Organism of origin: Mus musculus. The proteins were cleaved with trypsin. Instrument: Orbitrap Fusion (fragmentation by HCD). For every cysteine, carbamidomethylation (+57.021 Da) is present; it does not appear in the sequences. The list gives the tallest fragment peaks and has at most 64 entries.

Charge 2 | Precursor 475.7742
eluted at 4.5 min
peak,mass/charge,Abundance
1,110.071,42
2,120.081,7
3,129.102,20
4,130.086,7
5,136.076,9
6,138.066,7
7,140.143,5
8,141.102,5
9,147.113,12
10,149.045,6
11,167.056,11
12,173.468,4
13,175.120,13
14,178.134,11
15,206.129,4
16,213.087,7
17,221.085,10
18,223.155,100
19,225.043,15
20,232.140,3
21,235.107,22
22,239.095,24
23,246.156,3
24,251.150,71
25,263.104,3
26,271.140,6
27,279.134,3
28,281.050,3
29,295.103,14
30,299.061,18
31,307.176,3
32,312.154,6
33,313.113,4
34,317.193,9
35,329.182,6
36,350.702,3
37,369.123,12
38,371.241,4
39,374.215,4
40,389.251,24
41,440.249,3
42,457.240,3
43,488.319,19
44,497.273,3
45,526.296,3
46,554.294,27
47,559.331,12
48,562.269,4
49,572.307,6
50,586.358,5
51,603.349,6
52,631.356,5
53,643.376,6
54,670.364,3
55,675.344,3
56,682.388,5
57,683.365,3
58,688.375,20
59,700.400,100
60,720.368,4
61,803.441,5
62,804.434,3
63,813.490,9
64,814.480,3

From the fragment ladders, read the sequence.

The precursor ion at m/z 475.7742 carries charge 2+, so its neutral mass is 949.534 Da.

Beginning at water plus a proton (19.018), read the y ions from the C-terminus:
y1 147.113: +128.095 = K
y 389.251: +242.138 = a gap that may be E + L/I, or K + N (this step gives no order)
y 488.319: +99.068 = V
y 603.349: +115.030 = D
y 700.400: +97.051 = P
y 813.490: +113.090 = L/I
Interval from the last y ion to the full peptide (MH+): 137.05 = H

From the N-terminus, the b series, with one proton (1.007) as its origin:
b2 251.150: +250.143 = a gap that may be H + L/I (this step gives no order)
b 804.434: +553.284 = a gap, left open
From the end of the b ladder to the whole peptide (MH+, less water): 128.10 = K

Partial sequence: HLPDV[242.138]K. Each L may be isoleucine.

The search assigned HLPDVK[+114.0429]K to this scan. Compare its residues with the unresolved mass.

242.138 = K[+114.0429] (calculated 242.138)
Total: 949.535 Da calculated, 949.534 Da from the precursor.

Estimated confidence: secure
Fragment annotation:
223.155 → a2
700.400 → y5
251.150 → b2
110.071 → immonium H
554.294 → internal-PDVK[+114.0429]
389.251 → y2
129.102 → y1-H2O
488.319 → y3
147.113 → y1
813.490 → y6
130.086 → y1-NH3
213.087 → internal-PD
312.154 → internal-PDV
603.349 → y4
682.388 → y5-H2O
371.241 → y2-H2O
457.240 → internal-DVK[+114.0429]
804.434 → b6
350.702 → y5^2